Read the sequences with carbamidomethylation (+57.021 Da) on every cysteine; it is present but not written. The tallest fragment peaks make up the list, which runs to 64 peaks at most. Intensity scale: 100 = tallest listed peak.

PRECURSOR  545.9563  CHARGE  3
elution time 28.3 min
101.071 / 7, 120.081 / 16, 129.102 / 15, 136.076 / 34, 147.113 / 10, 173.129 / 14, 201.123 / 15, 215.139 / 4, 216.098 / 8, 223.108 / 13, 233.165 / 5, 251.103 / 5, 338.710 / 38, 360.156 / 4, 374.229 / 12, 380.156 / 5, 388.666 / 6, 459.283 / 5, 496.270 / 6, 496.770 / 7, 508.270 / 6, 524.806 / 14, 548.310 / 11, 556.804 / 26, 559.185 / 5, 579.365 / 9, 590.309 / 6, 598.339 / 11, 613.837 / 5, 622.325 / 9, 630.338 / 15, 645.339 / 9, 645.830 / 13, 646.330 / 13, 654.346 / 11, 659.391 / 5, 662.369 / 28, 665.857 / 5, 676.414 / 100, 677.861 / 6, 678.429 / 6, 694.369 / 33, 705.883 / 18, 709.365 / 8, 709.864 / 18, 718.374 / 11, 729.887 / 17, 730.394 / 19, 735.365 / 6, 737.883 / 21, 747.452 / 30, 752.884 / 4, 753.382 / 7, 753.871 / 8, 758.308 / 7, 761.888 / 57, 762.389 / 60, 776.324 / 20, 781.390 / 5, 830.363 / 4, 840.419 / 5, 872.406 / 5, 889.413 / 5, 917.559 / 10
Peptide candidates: {"ISQQM(ox)DGLAPYRLK": "secure, 99%"}
Molecular formula: C71H118N20O22S
Precursor mass error: +1.2 ppm
Bond coverage: 10 of 13
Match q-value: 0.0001
Precursor neutral mass: 1634.847 Da
Order not fixed by the main ion series: M5-D6, Y11-L13
Labelled peaks:
101.071 / 7 <imm Q>, 120.081 / 16 <n/a>, 129.102 / 15 <y1-H2O>, 136.076 / 34 <imm Y>, 147.113 / 10 <y1>, 173.129 / 14 <a2>, 201.123 / 15 <b2>, 215.139 / 4 <n/a>, 216.098 / 8 <int. SQ>, 223.108 / 13 <n/a>, 233.165 / 5 <n/a>, 251.103 / 5 <n/a>, 338.710 / 38 <y5²⁺>, 360.156 / 4 <n/a>, 374.229 / 12 <y6²⁺>, 380.156 / 5 <n/a>, 388.666 / 6 <n/a>, 459.283 / 5 <y8²⁺>, 496.270 / 6 <n/a>, 496.770 / 7 <n/a>, 508.270 / 6 <n/a>, 524.806 / 14 <n/a>, 548.310 / 11 <n/a>, 556.804 / 26 <n/a>, 559.185 / 5 <n/a>, 579.365 / 9 <y4>, 590.309 / 6 <y10²⁺>, 598.339 / 11 <n/a>, 613.837 / 5 <n/a>, 622.325 / 9 <n/a>, 630.338 / 15 <n/a>, 645.339 / 9 <y11-H2O²⁺>, 645.830 / 13 <y11-NH3²⁺>, 646.330 / 13 <y11-NH3²⁺ M+1>, 654.346 / 11 <y11²⁺>, 659.391 / 5 <y5-NH3>, 662.369 / 28 <n/a>, 665.857 / 5 <n/a>, 676.414 / 100 <y5>, 677.861 / 6 <n/a>, 678.429 / 6 <n/a>, 694.369 / 33 <n/a>, 705.883 / 18 <n/a>, 709.365 / 8 <y12-H2O²⁺>, 709.864 / 18 <y12-NH3²⁺>, 718.374 / 11 <y12²⁺>, 729.887 / 17 <y13-CH4SO²⁺>, 730.394 / 19 <y13-CH4SO²⁺ M+1>, 735.365 / 6 <n/a>, 737.883 / 21 <n/a>, 747.452 / 30 <y6>, 752.884 / 4 <y13-H2O²⁺>, 753.382 / 7 <y13-NH3²⁺>, 753.871 / 8 <y13-NH3²⁺ M+1>, 758.308 / 7 <b7-H2O>, 761.888 / 57 <y13²⁺>, 762.389 / 60 <y13²⁺ M+1>, 776.324 / 20 <b7>, 781.390 / 5 <n/a>, 830.363 / 4 <n/a>, 840.419 / 5 <n/a>, 872.406 / 5 <n/a>, 889.413 / 5 <b8>, 917.559 / 10 <y8>

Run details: The measurements used Orbitrap Fusion ETD as the mass spectrometer and HCD for fragmentation. Origin: chemical peptide synthesis.